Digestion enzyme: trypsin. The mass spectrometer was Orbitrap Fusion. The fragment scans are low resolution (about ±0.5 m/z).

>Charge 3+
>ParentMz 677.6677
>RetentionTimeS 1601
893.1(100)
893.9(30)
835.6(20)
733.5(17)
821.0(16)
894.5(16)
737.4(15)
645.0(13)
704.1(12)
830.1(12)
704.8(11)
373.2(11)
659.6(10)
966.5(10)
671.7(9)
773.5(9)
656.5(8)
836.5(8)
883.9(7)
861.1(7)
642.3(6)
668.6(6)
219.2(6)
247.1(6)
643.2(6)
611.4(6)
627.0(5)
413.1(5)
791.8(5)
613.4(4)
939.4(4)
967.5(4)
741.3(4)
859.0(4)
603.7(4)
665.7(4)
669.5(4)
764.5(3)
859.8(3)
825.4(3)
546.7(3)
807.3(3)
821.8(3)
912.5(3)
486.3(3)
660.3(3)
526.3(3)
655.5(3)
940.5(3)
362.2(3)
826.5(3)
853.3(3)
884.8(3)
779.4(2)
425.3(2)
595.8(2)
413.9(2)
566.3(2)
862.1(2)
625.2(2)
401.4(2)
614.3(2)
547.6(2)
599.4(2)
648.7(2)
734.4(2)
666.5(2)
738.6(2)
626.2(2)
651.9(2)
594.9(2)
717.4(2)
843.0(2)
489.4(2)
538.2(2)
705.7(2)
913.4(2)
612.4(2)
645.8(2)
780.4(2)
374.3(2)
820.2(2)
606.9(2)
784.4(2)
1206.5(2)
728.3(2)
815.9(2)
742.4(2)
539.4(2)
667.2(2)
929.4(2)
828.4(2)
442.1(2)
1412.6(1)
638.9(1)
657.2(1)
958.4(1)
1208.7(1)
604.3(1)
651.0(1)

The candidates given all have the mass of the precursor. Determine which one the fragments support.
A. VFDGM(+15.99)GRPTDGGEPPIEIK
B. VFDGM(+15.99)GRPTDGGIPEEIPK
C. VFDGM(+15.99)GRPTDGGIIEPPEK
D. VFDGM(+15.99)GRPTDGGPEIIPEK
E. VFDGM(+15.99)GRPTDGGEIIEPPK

Best fit: D
Series b and y, matched ions: 22 for A, 23 for B, 23 for C, 26 for D and 21 for E.

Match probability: 0.99
Fragment ions:
373.2	y3
486.3	y4
599.4	y5
825.4	y7
939.4	y9
627.0	y12^2
704.8	y13^2
733.5	y14^2
835.6	y16^2
893.1	y17^2
966.5	y18^2
645.0	y18^3
247.1	b2
362.2	b3
779.4	b7
546.7	b10^2
1206.5	b12
773.5	b15^2
830.1	b16^2
821.0	b16-H2O^2
219.2	a2
671.7	p-H2O^3
374.3	y3 13C
940.5	y9 13C